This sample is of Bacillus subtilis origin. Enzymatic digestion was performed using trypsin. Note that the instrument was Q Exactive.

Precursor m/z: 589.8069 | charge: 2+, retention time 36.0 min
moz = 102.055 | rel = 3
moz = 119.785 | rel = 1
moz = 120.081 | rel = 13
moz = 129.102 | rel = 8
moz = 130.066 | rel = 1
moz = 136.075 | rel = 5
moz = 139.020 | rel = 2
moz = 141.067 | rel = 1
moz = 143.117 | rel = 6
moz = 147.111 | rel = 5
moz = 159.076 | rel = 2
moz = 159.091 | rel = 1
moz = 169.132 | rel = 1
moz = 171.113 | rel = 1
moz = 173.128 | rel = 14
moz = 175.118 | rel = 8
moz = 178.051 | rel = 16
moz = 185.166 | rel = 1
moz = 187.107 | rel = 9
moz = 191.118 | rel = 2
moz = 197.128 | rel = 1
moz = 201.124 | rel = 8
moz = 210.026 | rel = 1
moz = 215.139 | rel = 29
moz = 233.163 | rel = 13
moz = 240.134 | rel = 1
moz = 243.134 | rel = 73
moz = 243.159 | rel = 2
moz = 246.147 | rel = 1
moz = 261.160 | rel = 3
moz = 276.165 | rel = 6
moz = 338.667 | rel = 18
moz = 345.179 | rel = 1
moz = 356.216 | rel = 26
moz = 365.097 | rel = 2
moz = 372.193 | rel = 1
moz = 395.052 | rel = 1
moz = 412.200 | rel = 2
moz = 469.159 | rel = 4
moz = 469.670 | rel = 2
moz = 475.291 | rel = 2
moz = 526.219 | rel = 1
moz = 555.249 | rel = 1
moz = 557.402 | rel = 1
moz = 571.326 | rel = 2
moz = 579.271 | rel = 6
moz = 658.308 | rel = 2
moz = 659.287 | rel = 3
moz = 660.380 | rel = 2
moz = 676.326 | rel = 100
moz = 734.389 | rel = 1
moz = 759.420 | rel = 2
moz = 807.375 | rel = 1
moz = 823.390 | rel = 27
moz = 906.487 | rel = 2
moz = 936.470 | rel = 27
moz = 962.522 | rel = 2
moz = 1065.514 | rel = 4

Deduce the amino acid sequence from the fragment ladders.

The precursor at m/z 589.8069, charge 2+, has a neutral mass of 1177.599 Da.

y series (read from the C-terminus; start 19.018, water plus a proton):
y1 175.118: +156.100 = R
y2 276.165: +101.047 = T
y? 579.271: +303.106 = an unread stretch
y? 676.326: +97.055 = P
y? 823.390: +147.064 = F
y? 936.470: +113.080 = L/I
y? 1065.514: +129.044 = E
Going from the last y ion to the whole peptide (MH+): 113.09 = L/I

b ladder as read from the N-terminus, with a proton (1.007) as the base:
b2 243.134: +242.127 = possibly E + L/I, or K + N (order not shown)
b3 356.216: +113.082 = L/I

These singly charged ions give only part of the sequence: LELFP<gap 303.106>TR. Any L could be I.

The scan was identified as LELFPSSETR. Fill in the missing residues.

The gap of 303.106 is SSE, calculated 303.107.
Total: 1177.598 Da calculated, 1177.599 Da from the precursor.

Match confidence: 99%
Peak assignments:
imm E: 102.055
imm F: 120.081
y1: 175.118
a2: 215.139
int. LF-CO: 233.163
b2: 243.134
int. LF: 261.160
y2: 276.165
y6++: 338.667
b3: 356.216
y7++: 412.200
y5: 579.271
y6-H2O: 658.308
y6-NH3: 659.287
y6: 676.326
y7: 823.390
y8: 936.470
y9: 1065.514